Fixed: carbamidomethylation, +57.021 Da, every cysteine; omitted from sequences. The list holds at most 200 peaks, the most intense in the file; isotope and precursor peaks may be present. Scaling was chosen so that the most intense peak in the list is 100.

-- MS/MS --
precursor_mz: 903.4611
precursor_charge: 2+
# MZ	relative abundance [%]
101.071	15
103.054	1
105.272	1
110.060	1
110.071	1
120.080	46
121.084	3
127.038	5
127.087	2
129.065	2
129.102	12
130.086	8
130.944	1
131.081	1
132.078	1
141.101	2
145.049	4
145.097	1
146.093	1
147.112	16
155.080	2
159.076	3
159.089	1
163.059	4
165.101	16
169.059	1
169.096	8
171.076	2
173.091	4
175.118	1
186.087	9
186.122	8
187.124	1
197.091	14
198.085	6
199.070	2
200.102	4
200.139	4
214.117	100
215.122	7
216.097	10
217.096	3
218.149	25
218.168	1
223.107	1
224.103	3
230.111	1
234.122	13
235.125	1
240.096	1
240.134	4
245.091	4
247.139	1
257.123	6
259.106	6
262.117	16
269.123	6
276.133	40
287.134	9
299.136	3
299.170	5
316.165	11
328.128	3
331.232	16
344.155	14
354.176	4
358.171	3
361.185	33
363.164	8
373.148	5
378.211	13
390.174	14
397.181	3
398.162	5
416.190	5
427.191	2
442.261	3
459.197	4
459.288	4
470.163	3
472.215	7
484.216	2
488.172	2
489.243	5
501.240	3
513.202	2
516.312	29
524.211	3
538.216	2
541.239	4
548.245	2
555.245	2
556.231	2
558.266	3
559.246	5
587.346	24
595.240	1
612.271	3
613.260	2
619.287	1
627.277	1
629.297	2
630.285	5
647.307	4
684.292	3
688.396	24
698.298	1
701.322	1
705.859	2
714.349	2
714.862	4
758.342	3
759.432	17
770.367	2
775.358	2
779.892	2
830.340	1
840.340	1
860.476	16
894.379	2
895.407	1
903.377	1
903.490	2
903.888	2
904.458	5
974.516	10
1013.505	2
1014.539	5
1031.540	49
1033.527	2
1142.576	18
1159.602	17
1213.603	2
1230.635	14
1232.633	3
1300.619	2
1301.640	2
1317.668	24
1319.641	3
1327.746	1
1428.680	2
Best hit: VNFQSAQGNTATAGQIAK
Estimated probability: 99%
Mods: none
Calculated monoisotopic mass: 1804.9068 Da
Mass error: +0.5 ppm
Matched intensity: 77%
Observed mass: 1804.908 Da
Labelled peaks: [(147.112, "y1"), (218.149, "y2"), (331.232, "y3"), (459.288, "y4"), (516.312, "y5"), (587.346, "y6"), (688.396, "y7"), (759.432, "y8"), (860.476, "y9"), (974.516, "y10"), (1031.540, "y11"), (1159.602, "y12"), (1230.635, "y13"), (1317.668, "y14"), (214.117, "b2"), (361.185, "b3"), (489.243, "b4"), (647.307, "b6"), (129.102, "y1-H2O"), (130.086, "y1-NH3"), (200.139, "y2-H2O"), (442.261, "y4-NH3"), (1142.576, "y12-NH3"), (1213.603, "y13-NH3"), (197.091, "b2-NH3"), (344.155, "b3-NH3"), (472.215, "b4-NH3"), (558.266, "b5-H2O"), (559.246, "b5-NH3"), (629.297, "b6-H2O"), (630.285, "b6-NH3"), (758.342, "b7-NH3"), (186.122, "a2"), (129.065, "int AG"), (131.081, "int SA-CO"), (145.097, "int TA-CO"), (155.080, "int TA-H2O"), (159.076, "int SA"), (173.091, "int TA"), (186.087, "int QG"), (198.085, "int QS-H2O"), (200.102, "int AQ"), (216.097, "int QS"), (230.111, "int TAG"), (234.122, "int NF-CO"), (257.123, "int AQG"), (262.117, "int NF"), (269.123, "int QSA-H2O"), (276.133, "int FQ"), (287.134, "int QSA"), (299.170, "int GQI"), (358.171, "int TAGQ"), (363.164, "int FQS"), (390.174, "int NFQ"), (101.071, "Q immonium"), (120.080, "F immonium"), (121.084, "F immonium 13C"), (187.124, "a2 13C"), (215.122, "b2 13C"), (235.125, "int NF-CO 13C")]

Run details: Proteolysis: trypsin. The measurements were made on Q Exactive. Fragment m/z values are singly charged equivalents where a charge could be assigned, and as recorded otherwise.